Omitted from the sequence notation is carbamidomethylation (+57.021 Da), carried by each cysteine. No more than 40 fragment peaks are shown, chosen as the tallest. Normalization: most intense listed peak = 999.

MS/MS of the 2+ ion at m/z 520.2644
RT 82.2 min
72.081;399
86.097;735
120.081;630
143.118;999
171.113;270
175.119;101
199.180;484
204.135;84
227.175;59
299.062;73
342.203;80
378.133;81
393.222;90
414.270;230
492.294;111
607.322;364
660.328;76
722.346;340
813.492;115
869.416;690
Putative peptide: AVFDDVFAR
ID confidence: 0.99
Other candidates: nothing close
Modified residues: none
Explained intensity: 68%
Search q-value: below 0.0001
Precursor neutral mass: 1038.514 Da
Labelled peaks: {"y1 +R": 175.119, "y3 +FA": 393.222, "y4 +V": 492.294, "y5 +D": 607.322, "y6 +D": 722.346, "y7 +F": 869.416, "b2 +AV": 171.113, "a2": 143.118, "FDD internal": 378.133, "imm V": 72.081, "imm F": 120.081}

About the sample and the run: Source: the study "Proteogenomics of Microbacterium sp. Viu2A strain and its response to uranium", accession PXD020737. The sample originates from Microbacterium sp. The sample: strain: Viu2A. Proteins were subjected to digestion with trypsin. Mass spectrometer: Q Exactive HF.